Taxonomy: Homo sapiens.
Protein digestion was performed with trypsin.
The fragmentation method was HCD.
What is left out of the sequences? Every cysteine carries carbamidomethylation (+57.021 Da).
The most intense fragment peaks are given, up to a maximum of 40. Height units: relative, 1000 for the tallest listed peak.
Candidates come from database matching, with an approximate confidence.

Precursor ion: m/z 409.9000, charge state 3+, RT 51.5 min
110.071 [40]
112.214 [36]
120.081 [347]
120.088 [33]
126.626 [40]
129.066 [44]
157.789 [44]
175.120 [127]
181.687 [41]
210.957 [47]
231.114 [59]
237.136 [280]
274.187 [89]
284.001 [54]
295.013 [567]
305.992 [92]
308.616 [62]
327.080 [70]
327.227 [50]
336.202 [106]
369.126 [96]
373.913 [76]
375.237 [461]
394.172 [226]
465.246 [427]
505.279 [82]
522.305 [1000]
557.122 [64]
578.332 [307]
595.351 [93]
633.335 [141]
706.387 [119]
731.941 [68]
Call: VHVELQFTVR
Chance of being right: 99%
Modifications: none
Molecular formula: C56H90N16O15
Theoretical neutral mass: 1226.6772 Da
Intensity explained: 65%
Bond coverage: 8 of 9
Taxon: Homo sapiens
Neutral mass: 1226.678 Da
Peak assignments: imm(H) 110.07, imm(F) 120.08, y1+ 175.12, b2+ 237.14, y2+ 274.19, b3+ 336.20, y3+ 375.24, b4+ 465.25, y4-NH3+ 505.28, y4+ 522.31, b5+ 578.33, y5-NH3+ 633.34, b6+ 706.39